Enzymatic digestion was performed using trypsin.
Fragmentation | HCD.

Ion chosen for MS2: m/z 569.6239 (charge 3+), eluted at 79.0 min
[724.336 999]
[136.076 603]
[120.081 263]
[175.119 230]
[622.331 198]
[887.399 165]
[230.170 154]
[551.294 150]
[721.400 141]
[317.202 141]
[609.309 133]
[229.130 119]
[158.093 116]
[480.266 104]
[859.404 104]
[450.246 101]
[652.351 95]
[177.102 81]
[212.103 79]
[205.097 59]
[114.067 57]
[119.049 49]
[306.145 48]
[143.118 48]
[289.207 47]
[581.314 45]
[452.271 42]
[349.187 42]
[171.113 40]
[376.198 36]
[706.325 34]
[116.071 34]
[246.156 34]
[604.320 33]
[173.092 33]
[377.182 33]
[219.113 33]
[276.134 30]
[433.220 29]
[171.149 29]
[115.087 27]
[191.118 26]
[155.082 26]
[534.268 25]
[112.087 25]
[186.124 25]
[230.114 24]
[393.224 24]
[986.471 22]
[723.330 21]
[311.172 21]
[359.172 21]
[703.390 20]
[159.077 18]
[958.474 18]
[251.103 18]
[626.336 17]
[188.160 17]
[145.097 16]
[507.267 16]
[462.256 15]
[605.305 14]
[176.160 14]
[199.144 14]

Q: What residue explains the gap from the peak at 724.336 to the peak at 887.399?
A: The difference is 163.063, which corresponds to tyrosine (Y), residue mass 163.063.

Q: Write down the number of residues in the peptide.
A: It has 13 residues.

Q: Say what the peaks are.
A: b4 = 724.336 | imm. Y = 136.076 | imm. F = 120.081 | y1 = 175.119 | y6 = 622.331 | b5 = 887.399 | cleaved tag = 230.170 | y5 = 551.294 | y7 = 721.400 | b1 = 317.202 | b3 = 609.309 | y2-NH3 = 229.130 | y1-NH3 = 158.093 | b2 = 480.266 | a5 = 859.404 | y4 = 450.246 | internal GF-CO = 177.102 | internal ATG-H2O = 212.103 | internal GF = 205.097 | internal TGF = 306.145 | internal VA-CO = 143.118 | a1 = 289.207 | a3 = 581.314 | a2 = 452.271 | internal VA = 171.113 | y3-NH3 = 376.198 | b4-H2O = 706.325 | y2 = 246.156 | y6-H2O = 604.320 | internal AT = 173.092 | internal ATGF = 377.182 | internal FA = 219.113 | internal GFA = 276.134 | y4-NH3 = 433.220 | internal VV-CO = 171.149 | internal FA-CO = 191.118 | internal AT-H2O = 155.082 | y5-NH3 = 534.268 | imm. R-NH3 = 112.087 | internal ATG = 230.114 | y3 = 393.224 | b6 = 986.471 | y7-H2O = 703.390 | internal TG = 159.077 | a6 = 958.474 | internal AT-CO = 145.097 | b2-H2O = 462.256 | y6-NH3 = 605.305 | internal VV = 199.144

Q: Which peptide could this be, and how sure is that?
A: [TMT6plex]-SYEDYVVATGFAR
Confidence: 99%
Other contenders: none

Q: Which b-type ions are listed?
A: b1, b2, b3, b4, b5 and b6.